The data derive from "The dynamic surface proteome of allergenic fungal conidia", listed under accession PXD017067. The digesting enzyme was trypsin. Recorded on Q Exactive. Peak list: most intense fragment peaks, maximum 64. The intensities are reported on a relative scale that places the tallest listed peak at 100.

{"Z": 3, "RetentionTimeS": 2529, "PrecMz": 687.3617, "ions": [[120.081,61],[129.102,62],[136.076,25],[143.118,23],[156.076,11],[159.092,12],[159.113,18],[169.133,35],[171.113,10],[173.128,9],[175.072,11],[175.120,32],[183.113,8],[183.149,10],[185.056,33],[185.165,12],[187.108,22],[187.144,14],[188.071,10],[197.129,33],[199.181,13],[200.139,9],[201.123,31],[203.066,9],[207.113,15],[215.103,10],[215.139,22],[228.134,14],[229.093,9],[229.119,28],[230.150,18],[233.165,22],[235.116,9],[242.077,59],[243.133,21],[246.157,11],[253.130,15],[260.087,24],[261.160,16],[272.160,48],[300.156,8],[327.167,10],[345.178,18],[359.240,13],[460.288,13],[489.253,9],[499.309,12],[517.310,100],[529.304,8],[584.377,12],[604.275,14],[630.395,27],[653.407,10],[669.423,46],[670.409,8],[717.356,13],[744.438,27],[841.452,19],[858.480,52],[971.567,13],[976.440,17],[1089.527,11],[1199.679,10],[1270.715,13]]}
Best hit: DSGIGMTKADLINNLGTIAR
Posterior probability: 99%
Other possibilities: none close
Formula: C86H150N26O30S | Theoretical neutral mass: 2059.0732 Da | Backbone bonds with an ion: 14 of 19 | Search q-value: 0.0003 | Precursor neutral mass: 2059.063 Da | Cleavage: one end was not made by the enzyme
Peak annotations: {"175.120": "y(1)", "246.157": "y(2)", "359.240": "y(3)", "460.288": "y(4)", "517.310": "y(5)", "630.395": "y(6)", "744.438": "y(7)", "858.480": "y(8)", "971.567": "y(9)", "1199.679": "y(11)", "1270.715": "y(12)", "203.066": "b(2)", "260.087": "b(3)", "976.440": "b(10)", "1089.527": "b(11)", "841.452": "y(8)-17", "185.056": "b(2)-18", "242.077": "b(3)-18", "175.072": "a(2)", "228.134": "internal-GIG", "272.160": "internal-LGT", "300.156": "internal-ADL"}